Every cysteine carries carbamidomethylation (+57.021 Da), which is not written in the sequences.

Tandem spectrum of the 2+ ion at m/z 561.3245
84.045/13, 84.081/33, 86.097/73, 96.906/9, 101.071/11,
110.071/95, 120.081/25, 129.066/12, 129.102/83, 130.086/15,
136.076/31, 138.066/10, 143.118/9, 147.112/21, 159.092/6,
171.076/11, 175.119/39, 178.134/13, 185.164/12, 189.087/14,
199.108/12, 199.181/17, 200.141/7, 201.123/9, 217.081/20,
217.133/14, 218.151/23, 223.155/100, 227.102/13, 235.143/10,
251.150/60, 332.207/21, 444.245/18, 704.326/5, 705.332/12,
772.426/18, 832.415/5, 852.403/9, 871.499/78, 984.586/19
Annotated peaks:
ion	m/z
y1 +R	175.119
y6	772.426
y7 +V	871.499
y8 +I	984.586
b2 +HI	251.150
b3-H2O	332.207
a2	223.155
immonium E-H2O	84.045
immonium L/I	86.097
immonium Q	101.071
immonium H	110.071
Peptide call: HIVQELVQR (0.99)
PTMs: none; Elemental formula: C49H84N16O14; Calculated monoisotopic mass: 1120.6353 Da; Precursor mass error: -0.8 ppm; Bonds covered: 4 of 8; Observed mass: 1120.634 Da; Stretches of unproven order: Q4-Q8

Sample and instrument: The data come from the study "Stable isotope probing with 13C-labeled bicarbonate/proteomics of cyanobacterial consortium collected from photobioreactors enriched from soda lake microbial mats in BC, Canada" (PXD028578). Sample conditions: organism: cyanobacterial consortium (Candidatus Phormidium alkaliphilum with heterotrophic bacteria); material: cell pellet; treatment: 13C-bicarbonate (2% 13C); setting: stirred photobioreactor, 16:8 h light:dark. Digestion enzyme: trypsin. Instrument and fragmentation method: Q Exactive, HCD.